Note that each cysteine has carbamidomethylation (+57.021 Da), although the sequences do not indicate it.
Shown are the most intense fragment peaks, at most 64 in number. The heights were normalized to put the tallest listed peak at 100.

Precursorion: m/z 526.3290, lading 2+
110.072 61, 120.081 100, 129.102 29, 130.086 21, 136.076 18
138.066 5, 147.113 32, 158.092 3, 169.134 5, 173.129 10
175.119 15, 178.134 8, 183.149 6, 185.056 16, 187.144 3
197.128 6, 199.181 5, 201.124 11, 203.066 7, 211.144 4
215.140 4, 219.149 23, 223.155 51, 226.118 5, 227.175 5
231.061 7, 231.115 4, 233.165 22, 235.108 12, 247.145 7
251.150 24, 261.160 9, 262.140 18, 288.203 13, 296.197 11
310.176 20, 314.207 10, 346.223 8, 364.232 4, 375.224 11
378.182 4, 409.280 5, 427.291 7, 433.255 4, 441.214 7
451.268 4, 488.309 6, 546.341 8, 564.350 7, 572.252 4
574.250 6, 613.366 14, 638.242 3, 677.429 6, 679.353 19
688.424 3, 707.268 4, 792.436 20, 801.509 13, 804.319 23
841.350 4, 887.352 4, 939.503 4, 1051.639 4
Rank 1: HILSILLDK
Probability: 99%
Elemental formula: C49H86N12O13
Monoisotopic mass: 1050.6437 Da
Error: -0.3 ppm
Intensity explained: 42%
Backbone bonds with an ion: 7 of 8
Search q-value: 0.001
What each peak is: 110.072 -> H immonium | 129.102 -> y1-H2O | 130.086 -> y1-NH3 | 147.113 -> y1 | 223.155 -> a2 | 251.150 -> b2 | 262.140 -> y2 | 296.197 -> ILS-H2O internal | 314.207 -> ILS internal | 346.223 -> b3-H2O | 364.232 -> b3 | 375.224 -> y3 | 427.291 -> ILSI internal | 433.255 -> b4-H2O | 451.268 -> b4 | 488.309 -> y4 | 546.341 -> b5-H2O | 564.350 -> b5 | 677.429 -> b6 | 688.424 -> y6 | 801.509 -> y7

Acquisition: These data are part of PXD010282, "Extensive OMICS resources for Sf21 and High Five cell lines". Species listed for the study: Spodoptera frugiperda and Trichoplusia ni. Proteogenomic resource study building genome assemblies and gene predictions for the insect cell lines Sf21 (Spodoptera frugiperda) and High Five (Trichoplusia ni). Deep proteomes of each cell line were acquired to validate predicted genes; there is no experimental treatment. Sample details: strain: Sf21; material: cells; extract: tryptic peptides, high pH reversed-phase prefractionated; method: MaxQuant Andromeda peak list, HCD FTMS. The protease here was trypsin. These are deconvoluted peaks, so an ion of higher charge, the precursor included, can appear at its 1+ m/z.